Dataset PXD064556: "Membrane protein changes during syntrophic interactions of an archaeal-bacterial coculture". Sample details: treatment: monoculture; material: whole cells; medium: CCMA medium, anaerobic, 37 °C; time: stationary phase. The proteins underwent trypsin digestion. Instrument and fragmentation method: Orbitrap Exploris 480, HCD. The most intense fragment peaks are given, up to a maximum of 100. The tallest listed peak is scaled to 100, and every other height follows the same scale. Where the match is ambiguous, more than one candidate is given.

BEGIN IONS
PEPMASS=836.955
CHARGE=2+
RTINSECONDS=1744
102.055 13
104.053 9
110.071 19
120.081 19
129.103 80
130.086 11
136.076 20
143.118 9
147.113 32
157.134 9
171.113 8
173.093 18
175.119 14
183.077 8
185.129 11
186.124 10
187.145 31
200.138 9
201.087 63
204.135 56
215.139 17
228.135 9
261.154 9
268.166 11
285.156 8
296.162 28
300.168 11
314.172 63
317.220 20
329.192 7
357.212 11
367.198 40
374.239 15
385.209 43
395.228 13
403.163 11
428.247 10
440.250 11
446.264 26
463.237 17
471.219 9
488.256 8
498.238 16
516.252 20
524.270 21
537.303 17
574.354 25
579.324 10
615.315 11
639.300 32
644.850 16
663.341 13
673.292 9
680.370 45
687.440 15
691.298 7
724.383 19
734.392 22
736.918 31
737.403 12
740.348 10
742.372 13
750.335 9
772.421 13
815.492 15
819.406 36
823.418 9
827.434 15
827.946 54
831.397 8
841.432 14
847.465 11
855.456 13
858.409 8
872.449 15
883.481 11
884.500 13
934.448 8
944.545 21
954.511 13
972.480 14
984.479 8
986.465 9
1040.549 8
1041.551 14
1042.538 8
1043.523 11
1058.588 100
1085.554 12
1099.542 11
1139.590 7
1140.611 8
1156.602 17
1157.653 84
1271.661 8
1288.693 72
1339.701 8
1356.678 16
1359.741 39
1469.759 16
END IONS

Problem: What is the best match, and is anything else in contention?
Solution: EALAMVNEQLKEIGK
Confidence: 99%

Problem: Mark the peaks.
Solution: [(147.113, "y1"), (204.135, "y2"), (317.220, "y3"), (446.264, "y4"), (574.354, "y5"), (687.440, "y6"), (815.492, "y7"), (944.545, "y8"), (1058.588, "y9"), (1157.653, "y10"), (579.324, "y10²⁺"), (1288.693, "y11"), (644.850, "y11²⁺"), (1359.741, "y12"), (680.370, "y12²⁺"), (736.918, "y13²⁺"), (772.421, "y14²⁺"), (201.087, "b2"), (314.172, "b3"), (385.209, "b4"), (516.252, "b5"), (615.315, "b6"), (858.409, "b8"), (986.465, "b9"), (1099.542, "b10"), (1356.678, "b12"), (1469.759, "b13"), (129.103, "y1-H2O"), (130.086, "y1-NH3"), (186.124, "y2-H2O"), (428.247, "y4-H2O"), (1041.551, "y9-NH3"), (1140.611, "y10-NH3"), (1271.661, "y11-NH3"), (183.077, "b2-H2O"), (296.162, "b3-H2O"), (367.198, "b4-H2O"), (498.238, "b5-H2O"), (102.055, "a1"), (173.093, "a2"), (357.212, "a4"), (488.256, "a5"), (827.946, "p-H2O²⁺"), (143.118, "internal-IG-CO"), (157.134, "internal-AL-CO"), (171.113, "internal-IG"), (185.129, "internal-AL"), (471.219, "internal-VNEQ"), (104.053, "imm M")]

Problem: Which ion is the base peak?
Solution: The peak at m/z 1058.588 belongs to y9, i.e. the last 9 residues (NEQLKEIGK), charge 1+.